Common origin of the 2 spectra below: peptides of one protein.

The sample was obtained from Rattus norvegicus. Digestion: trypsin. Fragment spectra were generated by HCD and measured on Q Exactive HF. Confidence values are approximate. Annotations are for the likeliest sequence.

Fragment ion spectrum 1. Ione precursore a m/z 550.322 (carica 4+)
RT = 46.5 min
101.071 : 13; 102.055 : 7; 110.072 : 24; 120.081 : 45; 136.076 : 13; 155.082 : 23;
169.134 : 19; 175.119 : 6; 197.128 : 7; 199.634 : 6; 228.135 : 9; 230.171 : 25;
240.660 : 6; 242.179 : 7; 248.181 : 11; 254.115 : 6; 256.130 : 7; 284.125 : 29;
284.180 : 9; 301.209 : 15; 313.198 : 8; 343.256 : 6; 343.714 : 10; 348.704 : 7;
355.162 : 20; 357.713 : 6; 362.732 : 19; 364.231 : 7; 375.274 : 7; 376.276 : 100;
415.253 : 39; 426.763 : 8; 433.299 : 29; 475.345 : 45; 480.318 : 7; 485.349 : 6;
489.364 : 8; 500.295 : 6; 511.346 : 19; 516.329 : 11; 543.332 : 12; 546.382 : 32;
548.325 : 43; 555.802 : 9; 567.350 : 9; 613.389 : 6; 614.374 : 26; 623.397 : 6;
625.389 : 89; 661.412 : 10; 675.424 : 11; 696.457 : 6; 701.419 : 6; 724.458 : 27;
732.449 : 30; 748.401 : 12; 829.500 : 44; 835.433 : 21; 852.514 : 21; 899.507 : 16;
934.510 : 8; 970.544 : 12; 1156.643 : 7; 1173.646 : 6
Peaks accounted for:
y1 376.28
y2 475.35
y3 546.38
y4 675.42
y5 732.45
y6 829.50
y6++ 415.25
b1 301.21
b3 511.35
b4 625.39
b5 724.46
b6 852.51
b9 1173.65
a5 696.46
int PG 155.08
int PV-CO 169.13
int PV 197.13
int LN 228.14
int PGE 284.13
int PGEA 355.16
immonium Q 101.07
immonium E 102.06
immonium F 120.08
tag ion 230.17
Proposed sequence: [TMT6plex]-APLNVQFSSPVPGEAVK[TMT6plex] (near certain)

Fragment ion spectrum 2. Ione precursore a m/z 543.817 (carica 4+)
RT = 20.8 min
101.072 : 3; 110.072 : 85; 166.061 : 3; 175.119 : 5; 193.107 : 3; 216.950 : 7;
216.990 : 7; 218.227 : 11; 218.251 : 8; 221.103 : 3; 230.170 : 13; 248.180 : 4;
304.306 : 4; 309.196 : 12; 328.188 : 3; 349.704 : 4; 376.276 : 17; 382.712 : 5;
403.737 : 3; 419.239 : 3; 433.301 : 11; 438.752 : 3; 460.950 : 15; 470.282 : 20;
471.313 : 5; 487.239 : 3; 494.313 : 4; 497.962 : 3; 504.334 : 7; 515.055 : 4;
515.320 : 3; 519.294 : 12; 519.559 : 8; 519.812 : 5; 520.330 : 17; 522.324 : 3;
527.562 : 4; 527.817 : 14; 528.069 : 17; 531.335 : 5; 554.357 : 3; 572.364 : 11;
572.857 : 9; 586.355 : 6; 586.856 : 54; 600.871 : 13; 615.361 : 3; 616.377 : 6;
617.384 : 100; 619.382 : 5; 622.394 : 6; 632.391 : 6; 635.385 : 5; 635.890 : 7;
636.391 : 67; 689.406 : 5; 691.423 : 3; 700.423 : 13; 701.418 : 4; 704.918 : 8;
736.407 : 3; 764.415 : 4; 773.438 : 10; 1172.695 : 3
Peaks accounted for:
y1 376.28
y2 433.30
y3 520.33
y4 617.38
y4++ 309.20
y5 764.42
y5++ 382.71
b5++ 494.31
b7 1172.70
b7++ 586.86
b8++ 636.39
b9++ 704.92
b9+++ 470.28
b10+++ 519.29
y5-CH4SO 700.42
prec-CH4SO++++ 527.82
immonium Q 101.07
immonium H 110.07
tag ion 230.17
prec-CH4SO++++ isotope 528.07
Proposed sequence: [TMT6plex]-K[TMT6plex]GEITGQVHM[Oxidation]PSGK[TMT6plex] (near certain)

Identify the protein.
Filamin B (Flnb, A0A0G2JXT8).